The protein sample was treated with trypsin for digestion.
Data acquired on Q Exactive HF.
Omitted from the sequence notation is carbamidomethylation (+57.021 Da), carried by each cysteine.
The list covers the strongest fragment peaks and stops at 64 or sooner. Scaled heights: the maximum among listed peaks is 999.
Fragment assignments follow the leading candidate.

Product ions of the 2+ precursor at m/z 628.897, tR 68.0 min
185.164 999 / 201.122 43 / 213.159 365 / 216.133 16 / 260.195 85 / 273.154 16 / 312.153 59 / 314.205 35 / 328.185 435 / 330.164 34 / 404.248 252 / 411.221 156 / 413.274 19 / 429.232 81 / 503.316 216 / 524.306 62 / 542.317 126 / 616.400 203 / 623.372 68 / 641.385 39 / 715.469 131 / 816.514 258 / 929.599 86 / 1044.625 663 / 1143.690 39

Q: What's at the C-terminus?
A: L/I (leucine or isoleucine).

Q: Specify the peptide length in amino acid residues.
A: Length: 12 residues.

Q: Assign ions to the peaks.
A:
- 260.195: y2
- 404.248: y4
- 503.316: y5
- 616.400: y6
- 715.469: y7
- 816.514: y8
- 929.599: y9
- 1044.625: y10
- 1143.690: y11
- 213.159: b2
- 328.185: b3
- 542.317: b5
- 641.385: b6
- 524.306: b5-H2O
- 623.372: b6-H2O
- 185.164: a2
- 201.122: int(TV)
- 216.133: int(SK)
- 273.154: int(GSK)
- 312.153: int(DLT-H2O)
- 314.205: int(LTV)
- 330.164: int(DLT)
- 413.274: int(TVLV)
- 429.232: int(VDLT)

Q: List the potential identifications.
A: LVDLTVLVGSKL
Probability: 0.99

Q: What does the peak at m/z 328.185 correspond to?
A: For m/z 328.185, the assignment is b3: the first 3 residues (LVD), charge 1+.